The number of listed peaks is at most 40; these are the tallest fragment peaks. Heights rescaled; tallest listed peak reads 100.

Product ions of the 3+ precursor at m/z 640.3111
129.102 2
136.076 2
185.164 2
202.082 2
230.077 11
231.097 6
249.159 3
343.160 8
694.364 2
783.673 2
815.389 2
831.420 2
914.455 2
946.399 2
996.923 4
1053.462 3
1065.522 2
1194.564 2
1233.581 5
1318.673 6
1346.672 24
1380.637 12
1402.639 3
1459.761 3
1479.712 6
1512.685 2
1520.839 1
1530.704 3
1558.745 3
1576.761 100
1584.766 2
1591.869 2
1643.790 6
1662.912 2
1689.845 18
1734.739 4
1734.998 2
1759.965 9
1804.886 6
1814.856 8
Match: NDLPVWEYAHRHGIPD 0.99
Modified residues: none
Theoretical neutral mass: 1917.9122 Da
Backbone bonds with an ion: 10 of 15
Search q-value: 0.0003
From protein: Cathepsin Z (CTSZ, P05689)
Protein positions: 137-152
Taxon: Bos taurus
Precursor neutral mass: 1917.911 Da
Explained peaks:
  136.076 Imm-Y
  202.082 a2
  230.077 b2
  231.097 y2
  343.160 b3
  694.364 y6
  831.420 y7
  1065.522 y9
  1194.564 y10
  1380.637 y11
  1479.712 y12
  1576.761 y13
  1689.845 y14
  1804.886 y15
Likely interfering peptide: YIIQEEMVVTEHVSDK, charge 3, m/z 640.65; its peaks: y7 815.389, y8 914.455, y13 1530.704, y14 1643.790

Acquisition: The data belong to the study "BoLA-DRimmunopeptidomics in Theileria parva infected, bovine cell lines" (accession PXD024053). This sample is of Bos taurus origin. No digest: the peptides were measured without adding a protease.